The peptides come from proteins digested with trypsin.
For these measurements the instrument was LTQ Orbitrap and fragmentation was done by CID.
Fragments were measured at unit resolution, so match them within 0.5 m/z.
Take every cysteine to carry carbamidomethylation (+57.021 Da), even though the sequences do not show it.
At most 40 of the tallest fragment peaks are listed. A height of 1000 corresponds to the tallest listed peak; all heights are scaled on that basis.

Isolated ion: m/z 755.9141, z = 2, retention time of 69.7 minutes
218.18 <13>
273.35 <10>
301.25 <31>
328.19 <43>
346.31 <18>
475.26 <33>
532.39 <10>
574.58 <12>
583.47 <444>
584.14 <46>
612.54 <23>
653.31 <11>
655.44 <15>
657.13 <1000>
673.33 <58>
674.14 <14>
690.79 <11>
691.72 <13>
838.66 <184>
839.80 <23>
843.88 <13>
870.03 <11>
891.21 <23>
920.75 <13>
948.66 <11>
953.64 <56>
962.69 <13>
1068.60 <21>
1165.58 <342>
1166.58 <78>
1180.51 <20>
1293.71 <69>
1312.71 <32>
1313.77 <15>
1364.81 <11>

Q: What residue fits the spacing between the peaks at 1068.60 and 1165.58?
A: Spacing 96.98 -> proline (P), residue mass 97.05.

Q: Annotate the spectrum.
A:
- 657.13: y12^2
- 583.47: y11^2
- 1165.58: y11
- 838.66: y8
- 1166.58: y11 iso1
- 1293.71: b12
- 673.33: b6
- 953.64: y9
- 328.19: b3-H2O
- 1312.71: y12
- 612.54: y6
- 839.80: y8 iso1
- 1068.60: y10
- 1313.77: y12 iso1
- 674.14: b6 iso1
- 218.18: y2
- 1364.81: b13

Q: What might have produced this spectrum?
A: VVFPDDPEPIAIAK, 99%

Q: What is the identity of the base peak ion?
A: Peak at m/z 657.13, assigned y12^2: the last 12 residues (FPDDPEPIAIAK), charge 2+.

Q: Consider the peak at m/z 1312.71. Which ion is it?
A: m/z 1312.71 represents y12, namely the last 12 residues (FPDDPEPIAIAK), charge 1+.

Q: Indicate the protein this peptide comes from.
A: Aminopeptidase (E0H31_12955, A0A8G2J2S0, Rhizobium leguminosarum), residues 163 to 176; number of other genes with the same peptide: 1.